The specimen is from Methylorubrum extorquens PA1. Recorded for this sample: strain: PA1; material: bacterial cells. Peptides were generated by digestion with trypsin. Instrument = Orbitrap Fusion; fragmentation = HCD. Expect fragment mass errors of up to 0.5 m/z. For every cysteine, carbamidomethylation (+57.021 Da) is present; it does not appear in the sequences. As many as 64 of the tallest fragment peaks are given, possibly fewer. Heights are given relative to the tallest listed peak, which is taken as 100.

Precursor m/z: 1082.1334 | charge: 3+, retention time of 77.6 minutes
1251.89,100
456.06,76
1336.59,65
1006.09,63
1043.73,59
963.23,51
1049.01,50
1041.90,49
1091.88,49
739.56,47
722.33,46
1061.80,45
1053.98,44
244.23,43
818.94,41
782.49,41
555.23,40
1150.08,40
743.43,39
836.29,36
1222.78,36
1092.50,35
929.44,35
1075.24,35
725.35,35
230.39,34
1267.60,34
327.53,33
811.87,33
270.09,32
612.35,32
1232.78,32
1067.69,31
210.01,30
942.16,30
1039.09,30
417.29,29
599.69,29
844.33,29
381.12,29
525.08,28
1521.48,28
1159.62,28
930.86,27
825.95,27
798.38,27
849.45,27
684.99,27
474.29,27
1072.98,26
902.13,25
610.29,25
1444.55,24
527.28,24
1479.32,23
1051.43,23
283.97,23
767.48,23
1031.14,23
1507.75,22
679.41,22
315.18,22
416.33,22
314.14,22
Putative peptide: ETGADVGLGFDGDGDRCGVVDDEGEEIFADK
Confidence: fairly high
Other contenders: none found
Formula: C134H202N36O56S
Theoretical neutral mass: 3243.3786 Da
Precursor mass error: -0.1 ppm
Intensity explained: 31%
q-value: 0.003
Peak assignments:
b3-H2O	270.09
y3-H2O	315.18
b5	474.29
b6-H2O	555.23
y6	722.33
b8-H2O	725.35
b8	743.43
b10-H2O	929.44
b19-H2O 2+	930.86
y18 2+	1006.09
y20 2+	1091.88
y22 2+	1222.78
y23 2+	1251.89
y11	1267.60
y25 2+	1336.59
y28 2+	1479.32
y29 2+	1507.75